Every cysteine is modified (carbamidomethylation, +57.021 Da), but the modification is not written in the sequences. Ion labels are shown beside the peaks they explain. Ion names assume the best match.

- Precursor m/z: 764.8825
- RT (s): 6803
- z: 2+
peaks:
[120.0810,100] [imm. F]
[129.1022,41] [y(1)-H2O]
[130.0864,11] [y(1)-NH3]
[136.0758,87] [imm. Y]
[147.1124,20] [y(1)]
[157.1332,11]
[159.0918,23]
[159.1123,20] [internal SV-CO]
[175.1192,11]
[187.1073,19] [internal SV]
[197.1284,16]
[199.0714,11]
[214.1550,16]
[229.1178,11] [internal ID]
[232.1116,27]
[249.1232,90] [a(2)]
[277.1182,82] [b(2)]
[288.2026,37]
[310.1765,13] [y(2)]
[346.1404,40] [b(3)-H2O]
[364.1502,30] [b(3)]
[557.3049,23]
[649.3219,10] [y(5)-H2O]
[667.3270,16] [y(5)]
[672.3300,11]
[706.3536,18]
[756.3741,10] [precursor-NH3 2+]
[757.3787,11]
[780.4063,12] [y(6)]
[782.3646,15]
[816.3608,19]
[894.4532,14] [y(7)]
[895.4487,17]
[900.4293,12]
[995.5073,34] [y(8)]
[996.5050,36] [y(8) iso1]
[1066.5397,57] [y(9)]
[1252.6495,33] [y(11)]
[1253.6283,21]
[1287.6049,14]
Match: FESVATNIDEIYK
How sure: 99%
Close rivals: none
Modifications: none
Molecular formula: C69H105N15O24
Theoretical neutral mass: 1527.7457 Da
Neutral mass: 1527.750 Da

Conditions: Origin (species): Homo sapiens. Sample conditions: material: peripheral blood mononuclear cell nuclear extract; treatment: none (nuclear proteome); extract: nuclear extract, FASP digest; method: label-free, SAX fractionation; fraction: SAX pH 3. Spectra were acquired by HCD fragmentation.